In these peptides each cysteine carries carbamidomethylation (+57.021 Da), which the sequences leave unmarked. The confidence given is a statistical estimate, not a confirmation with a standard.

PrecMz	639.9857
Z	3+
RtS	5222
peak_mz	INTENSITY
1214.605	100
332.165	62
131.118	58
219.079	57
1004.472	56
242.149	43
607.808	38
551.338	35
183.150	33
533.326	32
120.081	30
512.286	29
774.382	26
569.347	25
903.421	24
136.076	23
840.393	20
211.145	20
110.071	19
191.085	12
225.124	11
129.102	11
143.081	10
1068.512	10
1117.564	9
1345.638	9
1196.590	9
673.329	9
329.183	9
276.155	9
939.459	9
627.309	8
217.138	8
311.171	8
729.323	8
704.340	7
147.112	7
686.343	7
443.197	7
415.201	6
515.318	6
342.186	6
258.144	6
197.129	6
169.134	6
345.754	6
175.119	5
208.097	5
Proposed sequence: LQSMLMPLTEFDHVEK
Estimated probability: 99%
PTMs: none
Monoisotopic mass: 1916.9376 Da
Precursor mass error: -1.2 ppm
Bonds covered: 12 of 15
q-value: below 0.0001
Organism: Solanum lycopersicum
Peak identities: y1 (147.112) | y2 (276.155) | y4 (512.286) | y5 (627.309) | y6 (774.382) | y7 (903.421) | y8 (1004.472) | y9 (1117.564) | y10 (1214.605) | y10²⁺ (607.808) | y11 (1345.638) | y11²⁺ (673.329) | b2 (242.149) | b3 (329.183) | b6 (704.340) | y1-H2O (129.102) | y2-H2O (258.144) | y10-H2O (1196.590) | b2-NH3 (225.124) | b3-H2O (311.171) | b4-NH3 (443.197) | b6-H2O (686.343) | internal PL-CO (183.150) | internal SM-CO (191.085) | internal PL (211.145) | internal SM (219.079) | internal SML (332.165) | internal LMP (342.186) | imm H (110.071) | imm F (120.081)

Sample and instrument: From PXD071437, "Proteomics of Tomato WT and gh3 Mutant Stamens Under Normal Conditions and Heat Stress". Taxon: Solanum lycopersicum. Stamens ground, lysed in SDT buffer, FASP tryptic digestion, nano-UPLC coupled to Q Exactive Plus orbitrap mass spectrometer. Conditions of this sample: strain: Micro-Tom; material: stamens from 10 mm floral buds. Proteolytic enzyme: trypsin.